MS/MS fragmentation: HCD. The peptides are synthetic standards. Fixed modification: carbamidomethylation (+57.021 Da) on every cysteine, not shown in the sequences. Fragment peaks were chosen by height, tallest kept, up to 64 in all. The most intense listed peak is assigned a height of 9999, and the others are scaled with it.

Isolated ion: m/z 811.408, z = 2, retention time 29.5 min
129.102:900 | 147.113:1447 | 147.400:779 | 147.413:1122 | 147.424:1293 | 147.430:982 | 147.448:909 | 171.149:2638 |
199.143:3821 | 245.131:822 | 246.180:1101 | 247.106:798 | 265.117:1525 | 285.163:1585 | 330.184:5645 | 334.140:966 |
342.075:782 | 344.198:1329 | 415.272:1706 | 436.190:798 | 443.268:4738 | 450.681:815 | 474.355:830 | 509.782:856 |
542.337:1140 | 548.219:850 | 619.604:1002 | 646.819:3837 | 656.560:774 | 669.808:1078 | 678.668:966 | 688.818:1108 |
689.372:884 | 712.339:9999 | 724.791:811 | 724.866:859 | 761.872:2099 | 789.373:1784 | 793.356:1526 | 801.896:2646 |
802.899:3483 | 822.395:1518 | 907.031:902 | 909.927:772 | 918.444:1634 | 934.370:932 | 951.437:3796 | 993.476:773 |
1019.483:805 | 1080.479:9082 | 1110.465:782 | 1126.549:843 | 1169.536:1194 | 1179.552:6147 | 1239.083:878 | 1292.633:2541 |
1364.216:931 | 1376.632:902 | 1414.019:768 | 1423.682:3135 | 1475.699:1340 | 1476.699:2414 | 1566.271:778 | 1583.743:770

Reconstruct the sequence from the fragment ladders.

The precursor, m/z 811.408 with charge state 2+, has neutral mass 1620.801 Da.

y series, C-terminal end first, starting from the mass of water plus a proton (19.018):
y1 147.113: +128.095 = K
y2 246.180: +99.067 = V
y ion 822.395: +576.215 = a gap, not read here
y ion 951.437: +129.042 = E
y ion 1080.479: +129.042 = E
y ion 1179.552: +99.073 = V
y ion 1292.633: +113.081 = L/I
y ion 1423.682: +131.049 = M
Subtract the last y ion from the whole peptide (MH+): 198.13 = tentatively V + V

b-ion series, N-terminus onward, starting at 1.007 (a proton):
b2 199.143: +198.136 = tentatively V + V
b3 330.184: +131.041 = M
b4 443.268: +113.084 = L/I
b5 542.337: +99.069 = V
b ion 1376.632: +834.295 = a gap, not read here
b ion 1475.699: +99.067 = V
Step from the last b ion to MH+ less water: 128.10 = K

Sequence with mass gaps: <198.136>MLVEE<576.215>VK. Read L as L or I.

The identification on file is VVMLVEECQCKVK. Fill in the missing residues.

VV accounts for the 198.136 gap (calc. 198.137).
C(+57.02)QC(+57.02)K accounts for the 576.215 gap (calc. 576.215).
Its calculated mass is 1620.804 Da, and the precursor gives 1620.801.

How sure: confident
Interpreted peaks: 129.102 (y1-H2O), 147.113 (y1), 171.149 (a2), 199.143 (b2), 245.131 (int ML), 246.180 (y2), 330.184 (b3), 344.198 (int VML), 415.272 (a4), 443.268 (b4), 542.337 (b5), 646.819 (y10++), 688.818 (b11++), 712.339 (y11++), 761.872 (y12++), 802.899 (parent-NH3++), 822.395 (y6), 951.437 (y7), 1080.479 (y8), 1179.552 (y9), 1292.633 (y10), 1376.632 (b11), 1423.682 (y11), 1475.699 (b12)